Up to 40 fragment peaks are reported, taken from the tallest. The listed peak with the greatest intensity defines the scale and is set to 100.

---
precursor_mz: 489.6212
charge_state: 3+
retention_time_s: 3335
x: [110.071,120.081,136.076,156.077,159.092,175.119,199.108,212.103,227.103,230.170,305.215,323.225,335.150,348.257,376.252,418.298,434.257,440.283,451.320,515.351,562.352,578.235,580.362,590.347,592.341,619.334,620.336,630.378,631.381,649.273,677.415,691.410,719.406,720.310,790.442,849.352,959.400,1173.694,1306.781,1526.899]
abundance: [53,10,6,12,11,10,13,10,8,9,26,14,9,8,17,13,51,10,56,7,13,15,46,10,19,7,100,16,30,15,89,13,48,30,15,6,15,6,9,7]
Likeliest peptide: (tmtpro)-EWVAPEK(tmtpro) - 0.99
Calculated mass: 1465.8426 Da
Precursor error: -0.6 ppm
Bond coverage: 6 of 6
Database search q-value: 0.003
Protein's organism: Rattus norvegicus
Neutral mass: 1465.842 Da
Explained peaks:
ion	m/z
b2	620.336
y3	677.415
y1	451.320
b1	434.257
b3	719.406
y2	580.362
tag ion	305.215
a2	592.341
b4	790.442
internal PE-CO	199.108
a3	691.410
y2-H2O	562.352
Imm-W	159.092
internal PE	227.103

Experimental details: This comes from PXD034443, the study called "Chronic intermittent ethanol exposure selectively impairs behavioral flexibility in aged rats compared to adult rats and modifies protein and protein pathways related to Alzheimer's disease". Sampled organism(s): Rattus norvegicus. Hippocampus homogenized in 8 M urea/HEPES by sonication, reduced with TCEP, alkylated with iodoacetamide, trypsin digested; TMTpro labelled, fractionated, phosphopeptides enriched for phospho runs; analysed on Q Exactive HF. Sample conditions: material: hippocampus; time: aged (70 weeks old at start); tmt mix: ethanol gavage and water gavage rats; fraction: 2. Peptides were produced with trypsin as the protease. The data come from Q Exactive HF.